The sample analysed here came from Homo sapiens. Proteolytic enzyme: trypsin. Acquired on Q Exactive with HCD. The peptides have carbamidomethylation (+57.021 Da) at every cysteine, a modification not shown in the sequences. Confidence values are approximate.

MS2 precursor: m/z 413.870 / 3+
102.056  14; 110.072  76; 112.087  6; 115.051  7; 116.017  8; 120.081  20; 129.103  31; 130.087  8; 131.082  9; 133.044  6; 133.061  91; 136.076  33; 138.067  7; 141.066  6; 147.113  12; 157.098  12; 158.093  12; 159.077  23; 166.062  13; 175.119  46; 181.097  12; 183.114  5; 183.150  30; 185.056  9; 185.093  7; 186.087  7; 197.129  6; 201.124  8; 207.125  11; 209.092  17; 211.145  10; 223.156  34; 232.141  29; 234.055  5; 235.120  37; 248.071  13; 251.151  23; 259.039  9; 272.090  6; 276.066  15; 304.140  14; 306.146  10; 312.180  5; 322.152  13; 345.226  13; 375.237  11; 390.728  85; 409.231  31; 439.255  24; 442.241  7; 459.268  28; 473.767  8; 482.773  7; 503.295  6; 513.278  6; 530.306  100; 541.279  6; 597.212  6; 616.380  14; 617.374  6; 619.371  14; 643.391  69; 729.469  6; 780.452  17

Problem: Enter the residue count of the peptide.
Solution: 11 residues long.

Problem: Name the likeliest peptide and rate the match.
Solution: DCSPHIANIGR 99%

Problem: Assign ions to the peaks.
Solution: 175.12 -> y1 | 232.14 -> y2 | 345.23 -> y3 | 459.27 -> y4 | 530.31 -> y5 | 643.39 -> y6 | 780.45 -> y7 | 390.73 -> y7++ | 439.26 -> y8++ | 482.77 -> y9++ | 276.07 -> b2 | 597.21 -> b5 | 158.09 -> y1-NH3 | 442.24 -> y4-NH3 | 513.28 -> y5-NH3 | 473.77 -> y9-H2O++ | 248.07 -> a2 | 157.10 -> internal SP-CO | 185.09 -> internal SP | 186.09 -> internal AN | 207.13 -> internal PH-CO | 223.16 -> internal HI-CO | 235.12 -> internal PH | 251.15 -> internal HI | 304.14 -> internal SPH-H2O | 322.15 -> internal SPH | 110.07 -> imm H | 112.09 -> imm R-NH3 | 133.04 -> imm C(cam)

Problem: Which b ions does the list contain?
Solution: b2 and b5.